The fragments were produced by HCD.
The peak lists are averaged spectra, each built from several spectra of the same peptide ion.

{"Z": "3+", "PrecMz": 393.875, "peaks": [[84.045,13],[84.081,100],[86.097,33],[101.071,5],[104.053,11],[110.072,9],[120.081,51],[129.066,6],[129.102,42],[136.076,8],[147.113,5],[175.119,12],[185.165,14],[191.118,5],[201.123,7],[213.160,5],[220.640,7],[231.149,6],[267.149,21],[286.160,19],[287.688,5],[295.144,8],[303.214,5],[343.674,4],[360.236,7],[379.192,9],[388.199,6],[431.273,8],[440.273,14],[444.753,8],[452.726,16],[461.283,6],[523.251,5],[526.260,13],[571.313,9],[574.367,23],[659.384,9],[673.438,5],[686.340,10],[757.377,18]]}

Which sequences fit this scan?
KFFADMHRK (0.99)

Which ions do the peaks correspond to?
- y1 +K, 147.113
- y2 +R, 303.214
- y3 +H, 440.273
- y3 2+, 220.640
- y4 +M, 571.313
- y4 2+, 286.160
- y5 +D, 686.340
- y5 2+, 343.674
- y6 +A, 757.377
- y6 2+, 379.192
- y7 2+ +F, 452.726
- y8 2+ +F, 526.260
- y1-H2O, 129.102
- p-NH3 3+, 388.199
- immonium K-NH3, 84.081
- immonium M, 104.053
- immonium H, 110.072
- immonium F, 120.081